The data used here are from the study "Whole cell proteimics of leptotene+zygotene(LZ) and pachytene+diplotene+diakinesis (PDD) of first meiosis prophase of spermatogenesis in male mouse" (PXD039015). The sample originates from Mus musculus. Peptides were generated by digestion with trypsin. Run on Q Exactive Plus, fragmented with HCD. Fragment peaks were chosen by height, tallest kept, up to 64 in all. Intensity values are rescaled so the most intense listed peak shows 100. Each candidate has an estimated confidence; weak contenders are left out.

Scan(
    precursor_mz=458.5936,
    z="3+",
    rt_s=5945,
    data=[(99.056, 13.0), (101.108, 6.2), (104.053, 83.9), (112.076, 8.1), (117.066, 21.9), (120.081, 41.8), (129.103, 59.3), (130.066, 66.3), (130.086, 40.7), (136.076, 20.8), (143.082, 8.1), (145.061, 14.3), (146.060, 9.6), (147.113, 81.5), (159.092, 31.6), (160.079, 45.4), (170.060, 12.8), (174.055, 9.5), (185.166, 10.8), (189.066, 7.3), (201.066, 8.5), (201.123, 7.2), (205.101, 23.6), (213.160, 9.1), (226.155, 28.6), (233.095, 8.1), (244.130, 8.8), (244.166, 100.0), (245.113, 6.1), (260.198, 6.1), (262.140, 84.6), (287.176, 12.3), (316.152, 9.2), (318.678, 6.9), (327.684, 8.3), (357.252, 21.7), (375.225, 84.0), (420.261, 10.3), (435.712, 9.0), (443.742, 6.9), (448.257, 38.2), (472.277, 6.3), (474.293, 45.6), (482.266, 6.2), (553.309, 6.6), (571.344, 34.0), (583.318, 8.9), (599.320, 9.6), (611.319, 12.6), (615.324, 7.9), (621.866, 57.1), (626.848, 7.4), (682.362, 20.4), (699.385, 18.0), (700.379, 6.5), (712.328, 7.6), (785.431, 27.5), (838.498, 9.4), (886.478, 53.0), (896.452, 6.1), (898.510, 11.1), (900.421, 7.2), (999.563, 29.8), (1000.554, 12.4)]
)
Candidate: MTFRPGLVDLPK (almost certain)
Modifications: none
Elemental formula: C63H104N16O16S
Monoisotopic mass: 1372.7537 Da
Mass error: +3.8 ppm
Bonds covered: 8 of 11
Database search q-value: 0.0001
Precursor neutral mass: 1372.759 Da
Peak annotations: 101.108 = imm(K) | 104.053 = imm(M) | 120.081 = imm(F) | 129.103 = y1-H2O | 130.086 = y1-NH3 | 147.113 = y1 | 205.101 = a2 | 226.155 = y2-H2O | 233.095 = b2 | 244.166 = y2 | 357.252 = y3 | 472.277 = y4 | 571.344 = y5 | 621.866 = y11++ | 838.498 = y8